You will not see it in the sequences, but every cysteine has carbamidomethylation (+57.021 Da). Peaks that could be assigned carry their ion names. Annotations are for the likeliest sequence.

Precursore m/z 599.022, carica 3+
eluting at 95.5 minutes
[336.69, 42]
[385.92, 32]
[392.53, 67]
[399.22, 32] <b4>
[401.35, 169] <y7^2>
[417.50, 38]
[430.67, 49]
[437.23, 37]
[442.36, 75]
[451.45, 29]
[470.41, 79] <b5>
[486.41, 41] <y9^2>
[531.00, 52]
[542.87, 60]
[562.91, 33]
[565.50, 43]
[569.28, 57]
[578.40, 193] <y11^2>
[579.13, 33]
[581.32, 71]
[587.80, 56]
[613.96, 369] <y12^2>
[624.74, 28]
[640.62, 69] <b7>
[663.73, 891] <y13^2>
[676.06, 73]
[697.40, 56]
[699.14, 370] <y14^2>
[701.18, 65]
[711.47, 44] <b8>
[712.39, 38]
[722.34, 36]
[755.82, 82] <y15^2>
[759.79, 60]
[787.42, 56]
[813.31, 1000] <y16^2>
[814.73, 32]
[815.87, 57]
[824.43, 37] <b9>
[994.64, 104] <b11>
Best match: GIDLAVAAIVAELKANAR
Probability: 0.99
Alternative assignments: none
PTMs: none; Theoretical neutral mass: 1794.0363 Da; Backbone bonds with an ion: 9 of 17; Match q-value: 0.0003; Measured neutral mass: 1794.044 Da; Order not shown by the fragments: G1-I2, V10-A11, E12-R18

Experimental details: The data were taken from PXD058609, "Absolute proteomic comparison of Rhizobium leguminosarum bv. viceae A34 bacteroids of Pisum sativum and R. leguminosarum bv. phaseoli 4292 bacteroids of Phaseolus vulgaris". Bacteroid proteomes of near isogenic Rhizobium leguminosarum strains were compared between pea nodules (bv. viciae A34) and common bean nodules (bv. phaseoli 4292). Absolute protein abundance was measured with a Hi3 spike-in standard, using three biological replicates each run three times. Sample details: material: root nodule bacteroids. Protease: trypsin. MS instrument: LTQ Orbitrap | fragmentation: CID. The fragment scans are low resolution (about ±0.5 m/z).